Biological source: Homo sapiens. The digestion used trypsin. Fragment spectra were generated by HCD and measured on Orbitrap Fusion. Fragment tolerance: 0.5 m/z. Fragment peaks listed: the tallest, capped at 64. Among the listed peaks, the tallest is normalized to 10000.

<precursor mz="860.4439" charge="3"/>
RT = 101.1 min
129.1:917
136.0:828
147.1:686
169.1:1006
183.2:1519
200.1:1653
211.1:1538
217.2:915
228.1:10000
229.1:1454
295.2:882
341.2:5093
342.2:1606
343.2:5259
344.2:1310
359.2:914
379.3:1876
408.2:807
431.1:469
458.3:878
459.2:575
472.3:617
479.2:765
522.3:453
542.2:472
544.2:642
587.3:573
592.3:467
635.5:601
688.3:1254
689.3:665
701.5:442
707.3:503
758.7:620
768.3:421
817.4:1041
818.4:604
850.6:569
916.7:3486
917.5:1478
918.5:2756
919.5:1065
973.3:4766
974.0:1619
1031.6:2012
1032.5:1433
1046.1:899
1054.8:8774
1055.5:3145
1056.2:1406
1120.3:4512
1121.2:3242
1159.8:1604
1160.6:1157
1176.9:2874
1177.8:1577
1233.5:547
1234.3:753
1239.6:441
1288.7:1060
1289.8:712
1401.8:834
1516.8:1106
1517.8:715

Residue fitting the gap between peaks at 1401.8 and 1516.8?
Gap 115.0: aspartate (D), residue mass 115.0.

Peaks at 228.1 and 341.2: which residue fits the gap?
Delta = 113.1; match: leucine or isoleucine (L/I) (residue mass 113.1).

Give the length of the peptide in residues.
The peptide is 22 residues long.

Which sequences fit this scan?
LNLMYIDSIDLEKITETEDPVK
Conf.: high
Alternative assignments: -

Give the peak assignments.
147.1 y1
343.2 y3
458.3 y4
587.3 y5
688.3 y6
817.4 y7
918.5 y8
1031.6 y9
1159.8 y10
1288.7 y11
1401.8 y12
701.5 y12^2+
1516.8 y13
544.2 y14^3+
916.7 y16^2+
973.3 y17^2+
1054.8 y18^2+
1120.3 y19^2+
1176.9 y20^2+
228.1 b2
341.2 b3
472.3 b4
635.5 b5
129.1 y1-H2O
211.1 b2-NH3
200.1 a2
136.0 immonium Y
689.3 y6 13C
818.4 y7 13C
919.5 y8 13C
1032.5 y9 13C
1160.6 y10 13C
1289.8 y11 13C
1517.8 y13 13C

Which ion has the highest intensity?
The annotation at m/z 228.1 is b2, which stands for the first 2 residues (LN), charge 1+.